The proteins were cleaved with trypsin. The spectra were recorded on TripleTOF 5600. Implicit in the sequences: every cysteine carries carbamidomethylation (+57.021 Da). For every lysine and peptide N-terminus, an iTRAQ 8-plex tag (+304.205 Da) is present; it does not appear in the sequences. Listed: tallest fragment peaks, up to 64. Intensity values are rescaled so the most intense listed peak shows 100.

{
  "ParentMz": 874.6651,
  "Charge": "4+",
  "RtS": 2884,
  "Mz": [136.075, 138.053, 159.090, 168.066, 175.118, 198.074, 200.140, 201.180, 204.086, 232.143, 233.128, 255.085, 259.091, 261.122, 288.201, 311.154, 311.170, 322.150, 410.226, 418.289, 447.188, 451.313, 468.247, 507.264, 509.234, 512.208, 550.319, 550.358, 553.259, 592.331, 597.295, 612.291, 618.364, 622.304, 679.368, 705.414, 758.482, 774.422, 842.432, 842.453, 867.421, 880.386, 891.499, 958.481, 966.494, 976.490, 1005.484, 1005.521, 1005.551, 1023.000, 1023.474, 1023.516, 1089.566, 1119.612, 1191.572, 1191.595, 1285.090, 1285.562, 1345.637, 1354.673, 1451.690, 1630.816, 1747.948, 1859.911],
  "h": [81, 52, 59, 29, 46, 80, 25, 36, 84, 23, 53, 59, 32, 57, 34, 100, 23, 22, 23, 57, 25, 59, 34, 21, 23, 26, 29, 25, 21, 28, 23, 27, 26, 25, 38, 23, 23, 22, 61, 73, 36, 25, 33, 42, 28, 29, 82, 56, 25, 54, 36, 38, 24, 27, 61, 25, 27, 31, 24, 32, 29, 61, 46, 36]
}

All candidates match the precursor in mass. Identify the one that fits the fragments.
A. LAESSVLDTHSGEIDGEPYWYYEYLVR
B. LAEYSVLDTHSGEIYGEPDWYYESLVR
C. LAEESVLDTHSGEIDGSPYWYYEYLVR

LAESSVLDTHSGEIDGEPYWYYEYLVR, labeled A.

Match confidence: 99%
Matched peaks: 136.08 [imm. Y]; 1191.57 [y8]; 842.43 [y6]; 1630.82 [b13]; 159.09 [imm. W]; 418.29 [b1]; 1005.52 [y7]; 1023.00 [b17++]; 175.12 [y1]; 958.48 [b16++]; 679.37 [y5]; 891.50 [b6]; 1354.67 [y9]; 1451.69 [y10]; 1119.61 [b8]; 618.36 [b3]; 447.19 [int. GEPY]; 705.41 [b4]; 774.42 [b5-H2O]